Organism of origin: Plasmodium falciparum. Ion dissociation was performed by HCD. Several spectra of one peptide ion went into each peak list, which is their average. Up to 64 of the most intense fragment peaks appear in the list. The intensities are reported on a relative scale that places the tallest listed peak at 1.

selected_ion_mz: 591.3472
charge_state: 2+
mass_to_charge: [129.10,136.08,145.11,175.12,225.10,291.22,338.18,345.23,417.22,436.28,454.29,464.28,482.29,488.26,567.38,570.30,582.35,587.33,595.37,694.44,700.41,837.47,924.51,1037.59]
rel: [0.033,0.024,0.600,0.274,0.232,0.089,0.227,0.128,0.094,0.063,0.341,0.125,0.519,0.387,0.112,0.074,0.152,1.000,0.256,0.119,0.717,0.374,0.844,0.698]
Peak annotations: y5 = 587.33, y8 = 924.51, y6 = 700.41, intact tag = 145.11, b3 = 482.29, y4 = 488.26, y7 = 837.47, a3 = 454.29, y1 = 175.12, b4 = 595.37, SH internal = 225.10, SHI internal = 338.18, parent-H2O^2 = 582.35, b2 = 345.23, b3-H2O = 464.28, b5 = 694.44, a4 = 567.38, y3 = 417.22, y5-NH3 = 570.30
Putative peptide: [iTRAQ4plex]-LSHIVAQNR - firm, 99%
Modified residues: an iTRAQ 4-plex tag on the N-terminus
Elemental formula: C48[13C]3H88N17[15N]O14
Calculated mass: 1180.6798 Da
Matched intensity: 88%
Backbone bonds with an ion: 7 of 8
Order taken from the database: Q7-N8